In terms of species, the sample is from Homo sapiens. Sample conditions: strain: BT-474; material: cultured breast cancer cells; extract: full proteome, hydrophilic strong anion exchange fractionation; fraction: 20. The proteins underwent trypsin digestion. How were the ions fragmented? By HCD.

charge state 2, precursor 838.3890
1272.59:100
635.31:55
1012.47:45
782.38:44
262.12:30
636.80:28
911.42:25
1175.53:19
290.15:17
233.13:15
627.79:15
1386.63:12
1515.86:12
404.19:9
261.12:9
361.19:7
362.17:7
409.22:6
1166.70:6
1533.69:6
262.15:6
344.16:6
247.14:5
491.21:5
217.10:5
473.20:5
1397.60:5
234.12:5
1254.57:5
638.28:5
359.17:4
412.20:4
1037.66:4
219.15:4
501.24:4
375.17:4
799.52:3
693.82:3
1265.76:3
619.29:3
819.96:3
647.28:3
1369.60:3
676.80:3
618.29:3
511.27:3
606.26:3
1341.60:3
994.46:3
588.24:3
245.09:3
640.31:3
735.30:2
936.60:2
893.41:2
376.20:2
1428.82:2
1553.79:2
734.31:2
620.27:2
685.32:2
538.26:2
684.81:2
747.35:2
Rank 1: [+43.0058]-VFNPYTEFPEFSR [0.99]
PTMs: carbamylation on the N-terminus; Chemical formula: C79H106N18O23; Theoretical neutral mass: 1674.7678 Da; Precursor error: -2.6 ppm; Explained intensity: 84%; Protein match: EF-hand domain-containing protein D1 (EFHD1, Q9BUP0); Position in protein: 77-89; Neutral mass: 1674.763 Da; Order not shown by the fragments: S12-R13
Ion assignments: 262.15: y2, 409.22: y3, 538.26: y4, 635.31: y5, 782.38: y6, 911.42: y7, 1012.47: y8, 1175.53: y9, 1272.59: y10, 636.80: y10++, 1386.63: y11, 693.82: y11++, 1533.69: y12, 290.15: b2, 404.19: b3, 501.24: b4, 618.29: y5-NH3, 893.41: y7-H2O, 994.46: y8-H2O, 1254.57: y10-H2O, 627.79: y10-H2O++, 1369.60: y11-NH3, 684.81: y11-H2O++, 647.28: b5-NH3, 747.35: b6-H2O, 1397.60: b11-NH3, 376.20: a3, 233.13: int(PY-CO), 234.12: int(FN-CO), 261.12: int(PY), 262.12: int(FN), 344.16: int(PYT-H2O), 359.17: int(FNP), 362.17: int(PYT), 375.17: int(NPY), 491.21: int(PYTE), 638.28: int(PYTEF), 685.32: y11-H2O++ isotope